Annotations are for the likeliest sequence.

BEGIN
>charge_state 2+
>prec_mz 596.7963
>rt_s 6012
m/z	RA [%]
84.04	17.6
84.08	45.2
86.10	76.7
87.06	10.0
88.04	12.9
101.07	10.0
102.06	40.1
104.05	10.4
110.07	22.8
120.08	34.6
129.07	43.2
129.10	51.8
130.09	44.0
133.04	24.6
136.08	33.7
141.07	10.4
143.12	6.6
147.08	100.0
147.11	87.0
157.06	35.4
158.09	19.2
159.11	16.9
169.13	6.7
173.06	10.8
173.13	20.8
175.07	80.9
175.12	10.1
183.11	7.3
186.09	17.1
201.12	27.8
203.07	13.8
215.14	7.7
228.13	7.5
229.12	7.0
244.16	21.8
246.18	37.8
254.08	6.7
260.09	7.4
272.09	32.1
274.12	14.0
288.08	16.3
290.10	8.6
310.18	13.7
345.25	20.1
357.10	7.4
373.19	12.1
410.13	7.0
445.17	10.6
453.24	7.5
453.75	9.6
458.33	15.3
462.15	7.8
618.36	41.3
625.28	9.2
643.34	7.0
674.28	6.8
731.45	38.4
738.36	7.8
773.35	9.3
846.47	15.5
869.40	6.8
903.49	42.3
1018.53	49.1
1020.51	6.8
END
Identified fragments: {"84.08": "imm K-NH3", "86.10": "imm L/I", "88.04": "imm D", "129.10": "y1-H2O", "130.09": "y1-NH3", "133.04": "imm C(cam)", "147.08": "a2", "147.11": "y1", "157.06": "b2-H2O", "173.06": "int(DG)", "175.07": "b2", "201.12": "int(DL-CO)", "203.07": "int(SD)", "229.12": "int(DL)", "246.18": "y2", "260.09": "int(SDG)", "272.09": "b3-H2O", "274.12": "int(LC(+57.02))", "288.08": "int(DGD)", "290.10": "b3", "345.25": "y3", "373.19": "int(C(+57.02)LV)", "458.33": "y4", "462.15": "b5", "618.36": "y5", "731.45": "y6", "846.47": "y7", "903.49": "y8", "1018.53": "y9"}
Possible sequences:
* SSDGDLC(+57.02)LVVK (prob. 0.99)
Modifications: carbamidomethylation on C7; Molecular formula: C49H85N13O19S; Backbone bonds with an ion: 9 of 10; Protein: Poly(A) RNA polymerase GLD2 (TENT2, Q6PIY7); Location: 211-221; Order taken from the database: none

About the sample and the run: The origin of the sample is Homo sapiens. Peptides were generated by digestion with trypsin. Fragmentation | HCD.